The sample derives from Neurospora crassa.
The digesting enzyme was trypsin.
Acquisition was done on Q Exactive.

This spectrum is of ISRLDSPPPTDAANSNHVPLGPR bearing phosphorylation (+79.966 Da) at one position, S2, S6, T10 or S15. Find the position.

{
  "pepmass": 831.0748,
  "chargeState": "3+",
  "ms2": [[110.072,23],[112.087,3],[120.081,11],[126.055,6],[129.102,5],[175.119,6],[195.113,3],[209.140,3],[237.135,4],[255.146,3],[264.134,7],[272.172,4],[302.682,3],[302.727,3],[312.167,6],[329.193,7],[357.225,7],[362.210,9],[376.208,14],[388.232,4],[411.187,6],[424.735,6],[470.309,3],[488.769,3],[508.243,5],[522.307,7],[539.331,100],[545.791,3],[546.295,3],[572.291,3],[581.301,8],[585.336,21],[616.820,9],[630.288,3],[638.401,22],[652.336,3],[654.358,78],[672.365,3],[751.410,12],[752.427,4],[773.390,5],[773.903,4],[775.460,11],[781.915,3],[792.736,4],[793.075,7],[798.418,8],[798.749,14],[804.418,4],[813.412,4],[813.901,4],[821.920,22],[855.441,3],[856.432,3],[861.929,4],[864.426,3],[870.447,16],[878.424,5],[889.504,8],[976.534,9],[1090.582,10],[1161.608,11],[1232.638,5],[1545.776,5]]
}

Position of the modification: S6. Written out: ISRLDS(+79.97)PPPTDAANSNHVPLGPR. The assignment to S6 agrees with b3 at 357.225, b4 at 470.309 and b5 at 585.336, while the assignment to S2 does not. Take y16^2 at 821.920, y17^2 at 870.447 and y15 at 1545.776: this evidence fits S6 and not T10. Modification at S6 explains y16^2 at 821.920, y17^2 at 870.447 and y10 at 1090.582; modification at S15 does not.

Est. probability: 99%
Explained peaks:
- 539.331: y5
- 654.358: b6-H3PO4
- 110.072: imm(H)
- 821.920: y16^2
- 638.401: y6
- 585.336: b5
- 870.447: y17^2
- 376.208: b7-H3PO4^2
- 798.749: precursor-H3PO4^3 M+1
- 751.410: b7-H3PO4
- 1161.608: y11
- 775.460: y7
- 1090.582: y10
- 976.534: y9
- 889.504: y8
- 798.418: precursor-H3PO4^3
- 329.193: y3
- 522.307: y5-NH3
- 357.225: b3
- 411.187: PPTD internal
- 424.735: b8-H3PO4^2
- 175.119: y1
- 312.167: y3-NH3
- 1545.776: y15
- 1232.638: y12
- 508.243: PPPTD internal
- 878.424: b17-H3PO4^2
- 773.390: y15^2
- 237.135: HV internal
- 813.412: y16-NH3^2
- 272.172: y2
- 861.929: y17-NH3^2
- 388.232: y7^2
- 255.146: y2-NH3
- 195.113: PP internal
- 652.336: b13-H3PO4^2
- 488.769: y9^2
- 470.309: b4
- 209.140: HV-CO internal
- 546.295: y10^2 M+1
- 545.791: y10^2
- 112.087: imm(R-NH3)
- 630.288: b11^2